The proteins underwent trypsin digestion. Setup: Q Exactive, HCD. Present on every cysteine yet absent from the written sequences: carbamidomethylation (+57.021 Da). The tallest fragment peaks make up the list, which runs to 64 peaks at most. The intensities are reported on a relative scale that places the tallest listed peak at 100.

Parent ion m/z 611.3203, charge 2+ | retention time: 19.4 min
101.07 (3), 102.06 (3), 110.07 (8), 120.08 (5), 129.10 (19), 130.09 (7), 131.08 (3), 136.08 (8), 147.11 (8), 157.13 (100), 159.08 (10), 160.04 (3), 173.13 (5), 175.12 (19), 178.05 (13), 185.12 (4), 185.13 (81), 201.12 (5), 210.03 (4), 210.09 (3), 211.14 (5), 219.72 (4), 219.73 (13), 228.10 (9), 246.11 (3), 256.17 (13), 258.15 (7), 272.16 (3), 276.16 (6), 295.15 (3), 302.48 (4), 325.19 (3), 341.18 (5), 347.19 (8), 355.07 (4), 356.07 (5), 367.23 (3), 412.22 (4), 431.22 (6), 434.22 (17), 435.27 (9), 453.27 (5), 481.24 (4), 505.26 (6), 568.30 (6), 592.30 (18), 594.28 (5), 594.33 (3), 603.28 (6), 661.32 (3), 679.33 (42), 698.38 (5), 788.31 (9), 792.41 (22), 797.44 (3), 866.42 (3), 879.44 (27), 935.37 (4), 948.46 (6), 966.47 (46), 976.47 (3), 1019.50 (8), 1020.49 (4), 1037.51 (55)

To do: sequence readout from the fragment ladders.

From precursor m/z 611.3203 and charge 2+, the neutral mass comes to 1220.626 Da.

From the C-terminus, the y series, with water plus one proton (19.018) as its origin:
y1 147.11: +128.09 = K
y2 276.16: +129.05 = E
y3 347.19: +71.03 = A
y4 434.22: +87.03 = S
y5 505.26: +71.04 = A
y6 592.30: +87.04 = S
y7 679.33: +87.03 = S
y8 792.41: +113.08 = L/I
y9 879.44: +87.03 = S
y10 966.47: +87.03 = S
y11 1037.51: +71.04 = A
From the final y ion to the whole peptide (MH+): 184.12 = a mass that would fit A + L/I

Reading from the N-terminal end, the b series starts at a proton (1.007):
b2 185.13: +184.12 = a mass that would fit A + L/I
b3 256.17: +71.04 = A

What the steps support is [184.12 Da]ASSLSSASAEK; they leave the rest open. Mass does not tell L from I, so L stands for either.

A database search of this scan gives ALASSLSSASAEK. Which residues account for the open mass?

Gap 184.12 -> AL (184.121)
Total: 1220.625 Da calculated, 1220.626 Da from the precursor.

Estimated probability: 99%
Matched peaks:
147.11: y1
276.16: y2
347.19: y3
434.22: y4
505.26: y5
592.30: y6
679.33: y7
792.41: y8
879.44: y9
966.47: y10
1037.51: y11
185.13: b2
256.17: b3
129.10: y1-H2O
130.09: y1-NH3
258.15: y2-H2O
661.32: y7-H2O
431.22: y9-H2O²⁺
948.46: y10-H2O
1019.50: y11-H2O
1020.49: y11-NH3
325.19: b4-H2O
412.22: b5-H2O
157.13: a2
131.08: internal-AS-CO
159.08: internal-AS
173.13: internal-SL-CO
201.12: internal-SL
228.10: internal-ASS-H2O
246.11: internal-ASS
272.16: internal-LAS
102.06: immonium E